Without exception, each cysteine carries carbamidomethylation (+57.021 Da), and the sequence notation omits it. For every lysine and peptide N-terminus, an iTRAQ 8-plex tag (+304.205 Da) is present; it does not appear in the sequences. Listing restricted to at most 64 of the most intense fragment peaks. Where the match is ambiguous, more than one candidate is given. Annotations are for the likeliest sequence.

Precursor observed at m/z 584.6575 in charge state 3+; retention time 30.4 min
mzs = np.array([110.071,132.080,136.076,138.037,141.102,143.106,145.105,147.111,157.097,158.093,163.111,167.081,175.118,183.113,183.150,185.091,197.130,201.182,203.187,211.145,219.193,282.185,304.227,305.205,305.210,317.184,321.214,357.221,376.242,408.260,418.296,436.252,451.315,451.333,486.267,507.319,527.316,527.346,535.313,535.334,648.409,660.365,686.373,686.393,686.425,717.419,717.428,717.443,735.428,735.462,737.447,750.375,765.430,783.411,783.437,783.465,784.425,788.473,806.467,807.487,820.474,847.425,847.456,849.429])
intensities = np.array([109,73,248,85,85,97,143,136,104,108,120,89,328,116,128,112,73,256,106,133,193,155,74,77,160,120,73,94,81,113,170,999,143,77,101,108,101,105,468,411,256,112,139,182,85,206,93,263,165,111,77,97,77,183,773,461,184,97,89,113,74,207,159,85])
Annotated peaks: 175.118 (y1 +R), 750.375 (y6), 847.425 (y7 +P), 436.252 (b1 +M), 535.313 (b2 +V), 648.409 (b3 +I), 735.428 (b4 +S), 806.467 (b5 +A), 158.093 (y1-NH3), 357.221 (y3-CH4SO), 486.267 (y4-CH4SO), 686.373 (y6-CH4SO), 717.428 (b4-H2O), 788.473 (b5-H2O), 408.260 (a1), 507.319 (a2), 305.210 (whole tag)
Leading candidate: MVISAVPSIEM[+15.9949]VR (0.99)
Error: -6.9 ppm
Matched intensity: 34%
Backbone bonds with an ion: 8 of 12
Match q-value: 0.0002
Neutral mass: 1750.951 Da

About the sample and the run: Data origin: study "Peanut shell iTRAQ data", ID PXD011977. This sample is of Arachis hypogaea origin. Sample details: run type: fraction series; material: shell; extract: high-pH reversed-phase peptide fraction; itraq channels: mixed treatment conditions. Digest: trypsin. Data acquired on TripleTOF 5600.